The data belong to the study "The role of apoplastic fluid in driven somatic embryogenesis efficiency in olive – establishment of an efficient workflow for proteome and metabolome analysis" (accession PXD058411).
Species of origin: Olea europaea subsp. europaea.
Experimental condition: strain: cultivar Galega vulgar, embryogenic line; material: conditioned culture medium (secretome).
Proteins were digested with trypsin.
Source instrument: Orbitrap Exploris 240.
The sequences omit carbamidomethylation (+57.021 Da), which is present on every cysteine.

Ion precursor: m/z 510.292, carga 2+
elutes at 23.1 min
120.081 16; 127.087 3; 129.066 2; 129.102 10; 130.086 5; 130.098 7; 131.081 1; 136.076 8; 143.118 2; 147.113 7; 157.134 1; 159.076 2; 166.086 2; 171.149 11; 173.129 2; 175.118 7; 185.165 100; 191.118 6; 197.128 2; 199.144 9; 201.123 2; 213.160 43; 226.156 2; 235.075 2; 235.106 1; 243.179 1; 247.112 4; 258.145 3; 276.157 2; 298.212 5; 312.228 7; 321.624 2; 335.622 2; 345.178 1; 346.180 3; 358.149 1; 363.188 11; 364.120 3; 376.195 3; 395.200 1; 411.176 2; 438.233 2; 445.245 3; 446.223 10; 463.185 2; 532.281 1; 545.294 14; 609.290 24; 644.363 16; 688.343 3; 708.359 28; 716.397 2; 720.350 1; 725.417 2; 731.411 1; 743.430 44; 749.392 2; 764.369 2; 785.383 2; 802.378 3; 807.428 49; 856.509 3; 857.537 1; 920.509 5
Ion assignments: y1 (147.113); y2 (276.157); y3 (363.188); y5 (609.290); y6 (708.359); y7 (807.428); y8 (920.509); b2 (213.160); b3 (312.228); y1-H2O (129.102); y1-NH3 (130.086); y2-H2O (258.145); y3-H2O (345.178); y4-CH4SO (446.223); y5-CH4SO (545.294); y6-CH4SO (644.363); y7-CH4SO (743.430); y8-CH4SO (856.509); a2 (185.165); internal-VV-CO (171.149); internal-VV (199.144); internal-M[Oxidation]S (235.075); internal-VM[Oxidation] (247.112); internal-VVV (298.212); internal-VVM[Oxidation] (346.180); internal-M[Oxidation]SE (364.120); internal-VVVM[Oxidation] (445.245); internal-VM[Oxidation]SE (463.185)
Candidates:
* VIVVVM[Oxidation]SEK (prob. 0.99)
Formula: C45H82N10O14S | Theoretical neutral mass: 1018.5733 Da | Matched intensity: 80% | Backbone bonds with an ion: 7 of 8 | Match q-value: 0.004 | Source protein: Early nodulin 1 (OLEA9_A004004, A0A8S0RAZ3) | Protein's organism: Olea europaea | Observed mass: 1018.569 Da | Residues the ladder does not order: V5-M6